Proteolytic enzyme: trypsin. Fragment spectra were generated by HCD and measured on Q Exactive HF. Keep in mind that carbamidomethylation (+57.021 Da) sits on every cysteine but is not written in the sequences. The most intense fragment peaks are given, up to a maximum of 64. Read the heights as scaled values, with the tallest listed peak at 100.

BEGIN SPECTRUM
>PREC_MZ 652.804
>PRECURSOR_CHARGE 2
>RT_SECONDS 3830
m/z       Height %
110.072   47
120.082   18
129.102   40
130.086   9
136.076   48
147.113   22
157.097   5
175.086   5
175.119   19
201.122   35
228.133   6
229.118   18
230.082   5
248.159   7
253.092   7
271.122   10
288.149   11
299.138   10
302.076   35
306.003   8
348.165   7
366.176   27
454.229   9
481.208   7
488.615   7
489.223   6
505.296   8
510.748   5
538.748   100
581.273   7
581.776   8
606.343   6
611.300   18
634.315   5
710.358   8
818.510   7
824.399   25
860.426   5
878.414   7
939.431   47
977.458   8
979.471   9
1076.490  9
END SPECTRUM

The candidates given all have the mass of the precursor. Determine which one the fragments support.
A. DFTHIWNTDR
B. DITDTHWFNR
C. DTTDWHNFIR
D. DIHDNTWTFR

Best fit: D
b and y ions with a match: 1 for A, 5 for B, 1 for C and 9 for D.

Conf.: 0.99
Identified fragments:
| m/z | ion |
|---|---|
| 110.072 | imm. H |
| 120.082 | imm. F |
| 175.119 | y1 |
| 201.122 | a2 |
| 229.118 | b2 |
| 253.092 | int(HD) |
| 348.165 | b3-18 |
| 366.176 | b3 |
| 481.208 | b4 |
| 538.748 | y8(2+) |
| 710.358 | y5 |
| 824.399 | y6 |
| 939.431 | y7 |
| 1076.490 | y8 |